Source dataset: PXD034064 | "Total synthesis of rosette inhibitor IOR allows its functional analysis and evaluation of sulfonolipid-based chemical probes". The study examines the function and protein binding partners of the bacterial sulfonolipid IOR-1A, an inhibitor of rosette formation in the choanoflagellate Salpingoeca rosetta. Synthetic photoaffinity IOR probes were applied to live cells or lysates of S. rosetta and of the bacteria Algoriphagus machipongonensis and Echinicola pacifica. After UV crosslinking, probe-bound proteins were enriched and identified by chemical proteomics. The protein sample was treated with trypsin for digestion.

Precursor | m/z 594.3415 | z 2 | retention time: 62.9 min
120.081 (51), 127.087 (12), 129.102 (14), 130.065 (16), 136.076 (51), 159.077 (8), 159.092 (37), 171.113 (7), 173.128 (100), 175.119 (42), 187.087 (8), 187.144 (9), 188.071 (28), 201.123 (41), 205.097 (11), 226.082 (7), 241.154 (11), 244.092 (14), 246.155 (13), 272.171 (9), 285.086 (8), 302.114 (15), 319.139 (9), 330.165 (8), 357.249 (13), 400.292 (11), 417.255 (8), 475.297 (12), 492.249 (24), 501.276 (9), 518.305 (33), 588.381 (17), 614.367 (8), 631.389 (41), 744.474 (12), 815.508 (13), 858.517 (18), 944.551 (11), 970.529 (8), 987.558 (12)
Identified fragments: a2 173.13, y1 175.12, b2 201.12, int EN-H2O 226.08, int EN 244.09, y2 246.16, b3 330.17, y3 417.26, y4-NH3 501.28, y4 518.31, y5-NH3 614.37, y5 631.39, y6 744.47, y7 858.52, y8-NH3 970.53, y8 987.56
Leading candidate: SLENLLTK(carb)AR 0.90
PTMs: carbamylation on K8
Bond coverage: 8 of 9
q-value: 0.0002
Protein's organism: Salpingoeca rosetta
Precursor neutral mass: 1186.668 Da